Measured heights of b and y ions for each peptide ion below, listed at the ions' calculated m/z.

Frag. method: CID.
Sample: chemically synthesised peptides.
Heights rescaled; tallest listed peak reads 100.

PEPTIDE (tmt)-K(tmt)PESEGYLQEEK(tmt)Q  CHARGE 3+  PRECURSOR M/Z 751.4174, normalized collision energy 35
    mz:294.218; i:7; label:b(1)++
    mz:407.265; i:23; label:b(3)++
    mz:450.781; i:5; label:b(4)++
    mz:502.285; i:5; label:y(6)++
    mz:504.334; i:25; label:y(2)
    mz:515.303; i:32; label:b(5)++
    mz:543.813; i:37; label:b(6)++
    mz:583.816; i:3; label:y(7)++
    mz:587.428; i:28; label:b(1)
    mz:612.327; i:7; label:y(8)++
    mz:625.345; i:100; label:b(7)++
    mz:633.377; i:35; label:y(3)
    mz:676.848; i:3; label:y(9)++
    mz:681.887; i:58; label:b(8)++
    mz:684.481; i:5; label:b(2)
    mz:720.364; i:17; label:y(10)++
    mz:762.419; i:32; label:y(4)
    mz:810.438; i:43; label:b(10)++
    mz:813.523; i:5; label:b(3)
    mz:833.412; i:8; label:y(12)++
    mz:874.959; i:25; label:b(11)++
    mz:890.478; i:32; label:y(5)
    mz:900.555; i:3; label:b(4)
    mz:1003.562; i:22; label:y(6)
    mz:1029.598; i:5; label:b(5)
    mz:1053.588; i:12; label:b(12)++
    mz:1086.620; i:5; label:b(6)
    mz:1166.625; i:3; label:y(7)
    mz:1223.647; i:8; label:y(8)
    mz:1249.683; i:10; label:b(7)
    mz:1362.767; i:8; label:b(8)
    mz:1439.722; i:3; label:y(10)
    mz:1665.817; i:5; label:y(12)

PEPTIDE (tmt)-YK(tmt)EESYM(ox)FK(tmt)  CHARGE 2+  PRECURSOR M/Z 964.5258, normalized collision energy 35
    mz:376.276; i:51; label:y(1)
    mz:393.234; i:5; label:b(1)
    mz:504.792; i:3; label:b(4)++
    mz:523.344; i:46; label:y(2)
    mz:525.262; i:1; label:y(6)++
    mz:629.840; i:9; label:b(6)++
    mz:670.380; i:8; label:y(3)
    mz:703.357; i:17; label:b(7)++
    mz:750.491; i:33; label:b(2)
    mz:768.413; i:38; label:y(8)++
    mz:776.892; i:6; label:b(8)++
    mz:833.443; i:13; label:y(4)
    mz:879.534; i:65; label:b(3)
    mz:920.475; i:100; label:y(5)
    mz:1008.577; i:83; label:b(4)
    mz:1049.517; i:32; label:y(6)
    mz:1095.609; i:21; label:b(5)
    mz:1178.560; i:27; label:y(7)
    mz:1258.672; i:37; label:b(6)
    mz:1405.707; i:28; label:b(7)
    mz:1535.818; i:15; label:y(8)
    mz:1552.776; i:25; label:b(8)

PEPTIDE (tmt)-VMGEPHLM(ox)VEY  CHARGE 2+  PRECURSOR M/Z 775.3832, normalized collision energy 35
    mz:329.239; i:2; label:b(1)
    mz:440.731; i:19; label:b(6)++
    mz:460.279; i:1; label:b(2)
    mz:497.273; i:18; label:b(7)++
    mz:517.301; i:3; label:b(3)
    mz:557.228; i:4; label:y(4)
    mz:570.791; i:74; label:b(8)++
    mz:620.325; i:53; label:b(9)++
    mz:646.343; i:64; label:b(4)
    mz:670.312; i:9; label:y(5)
    mz:684.846; i:88; label:b(10)++
    mz:743.396; i:100; label:b(5)
    mz:807.371; i:1; label:y(6)
    mz:880.455; i:19; label:b(6)
    mz:904.423; i:30; label:y(7)
    mz:993.539; i:19; label:b(7)
    mz:1033.466; i:2; label:y(8)
    mz:1140.574; i:1; label:b(8)
    mz:1221.528; i:2; label:y(10)

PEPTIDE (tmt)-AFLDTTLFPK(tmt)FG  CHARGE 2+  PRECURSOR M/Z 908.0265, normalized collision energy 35
    mz:301.207; i:8; label:b(1)
    mz:448.276; i:15; label:b(2)
    mz:469.289; i:2; label:y(6)++
    mz:519.813; i:2; label:y(7)++
    mz:561.360; i:13; label:b(3)
    mz:580.366; i:6; label:y(3)
    mz:627.850; i:29; label:y(9)++
    mz:676.387; i:63; label:b(4)
    mz:677.418; i:100; label:y(4)
    mz:684.392; i:42; label:y(10)++
    mz:757.926; i:15; label:y(11)++
    mz:777.434; i:31; label:b(5)
    mz:796.976; i:40; label:b(10)++
    mz:824.487; i:42; label:y(5)
    mz:870.510; i:23; label:b(11)++
    mz:878.482; i:35; label:b(6)
    mz:937.571; i:8; label:y(6)
    mz:991.566; i:25; label:b(7)
    mz:1038.619; i:12; label:y(7)
    mz:1138.635; i:29; label:b(8)
    mz:1139.666; i:69; label:y(8)
    mz:1235.687; i:2; label:b(9)
    mz:1254.693; i:15; label:y(9)
    mz:1367.777; i:13; label:y(10)
    mz:1514.846; i:4; label:y(11)